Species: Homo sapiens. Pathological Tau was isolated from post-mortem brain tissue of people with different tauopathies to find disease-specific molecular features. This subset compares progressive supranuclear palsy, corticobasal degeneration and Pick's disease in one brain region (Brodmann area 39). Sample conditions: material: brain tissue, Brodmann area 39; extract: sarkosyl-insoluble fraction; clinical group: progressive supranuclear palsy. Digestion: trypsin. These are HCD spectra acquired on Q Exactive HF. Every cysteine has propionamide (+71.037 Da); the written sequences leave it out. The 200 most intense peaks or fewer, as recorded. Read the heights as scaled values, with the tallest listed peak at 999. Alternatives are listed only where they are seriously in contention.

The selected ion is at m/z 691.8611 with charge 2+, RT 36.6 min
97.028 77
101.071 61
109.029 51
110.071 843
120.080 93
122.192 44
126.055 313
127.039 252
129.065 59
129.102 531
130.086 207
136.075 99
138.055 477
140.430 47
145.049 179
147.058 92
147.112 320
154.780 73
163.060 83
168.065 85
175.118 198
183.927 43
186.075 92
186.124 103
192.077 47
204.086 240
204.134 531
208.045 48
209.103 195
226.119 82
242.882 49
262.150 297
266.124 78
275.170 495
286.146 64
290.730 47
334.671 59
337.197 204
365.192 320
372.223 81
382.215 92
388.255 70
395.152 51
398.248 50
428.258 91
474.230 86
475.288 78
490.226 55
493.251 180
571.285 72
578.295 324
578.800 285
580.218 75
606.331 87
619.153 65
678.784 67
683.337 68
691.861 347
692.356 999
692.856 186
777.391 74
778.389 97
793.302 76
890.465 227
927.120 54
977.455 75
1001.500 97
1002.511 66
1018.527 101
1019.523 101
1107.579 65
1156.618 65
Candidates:
1. GAVHQLCQSLAGK [99%]
Mods: only the fixed ones
Error: -4.3 ppm
Intensity explained: 50%
Bond coverage: 10 of 12
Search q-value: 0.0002
Protein: Dihydropteridine reductase (QDPR, P09417)
Stretches of unproven order: G1-A2, C7-Q8
Annotation: 110.071 imm(H), 204.134 y2, 129.102 y1-H2O, 275.170 y3, 691.861 precursor++, 578.295 y10++, 365.192 b4, 147.112 y1, 578.800 y10++ iso1, 890.465 y8, 130.086 y1-NH3, 337.197 a4, 493.251 b5, 186.124 y2-H2O, 1018.527 y9, 1019.523 y9 iso1, 1001.500 y9-NH3, 606.331 b6, 266.124 internal HQ, 475.288 y5, 977.455 b9-H2O, 777.391 y7, 388.255 y4, 1002.511 y9-NH3 iso1, 101.071 a2, 129.065 b2